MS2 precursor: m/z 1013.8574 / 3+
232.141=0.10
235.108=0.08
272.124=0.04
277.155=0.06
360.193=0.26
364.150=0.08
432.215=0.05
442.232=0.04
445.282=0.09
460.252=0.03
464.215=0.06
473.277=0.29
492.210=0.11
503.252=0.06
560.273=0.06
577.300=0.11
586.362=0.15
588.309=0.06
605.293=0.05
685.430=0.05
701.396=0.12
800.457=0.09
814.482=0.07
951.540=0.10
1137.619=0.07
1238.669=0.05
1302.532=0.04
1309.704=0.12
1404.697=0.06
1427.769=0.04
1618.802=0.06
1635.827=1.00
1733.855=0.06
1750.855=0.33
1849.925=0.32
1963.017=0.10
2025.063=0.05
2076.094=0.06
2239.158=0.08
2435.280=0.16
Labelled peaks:
* 232.141 = y2 +GR
* 460.252 = y4 +LD
* 588.309 = y5 +Q
* 701.396 = y6 +L
* 814.482 = y7 +I
* 951.540 = y8 +H
* 1137.619 = y9 +W
* 1238.669 = y10 +T
* 1309.704 = y11 +A
* 1635.827 = y14 +PND
* 1750.855 = y15 +D
* 1849.925 = y16 +V
* 1963.017 = y17 +I
* 2076.094 = y18 +L
* 2239.158 = y19 +Y
* 2435.280 = y21 +PV
* 235.108 = b2 +YA
* 364.150 = b3 +E
* 492.210 = b5 +AG
* 605.293 = b6 +I
* 1618.802 = y14-NH3
* 464.215 = a5
* 577.300 = a6
* 272.124 = int AEA
* 277.155 = int YL
* 360.193 = int PVY
* 473.277 = int IPVY
* 586.362 = int PVYLI
* 685.430 = int PVYLIV
Interpretation: YAEAGIPVYLIVDPNDATWHILQLDGR
Posterior probability: 99%
Precursor mass error: +0.1 ppm | Source protein: Putative restriction endonuclease domain-containing protein (SRIMR7_20280, A0ABY3Z4K4) | Residues: 123-149 | Taxon: Streptomyces rimosus | Order not shown by the fragments: Y1-A2, A4-G5, P7-V8, P14-D16, L24-D25, G26-R27

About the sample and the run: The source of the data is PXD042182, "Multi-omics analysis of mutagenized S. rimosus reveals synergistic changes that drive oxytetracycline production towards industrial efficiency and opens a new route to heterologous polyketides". Origin (species): Streptomyces rimosus subsp. rimosus. The sample: material: cells. The proteins underwent trypsin digestion. Measured on Q Exactive HF. Fragment peaks have been charge-reduced to 1+ wherever their charge could be determined.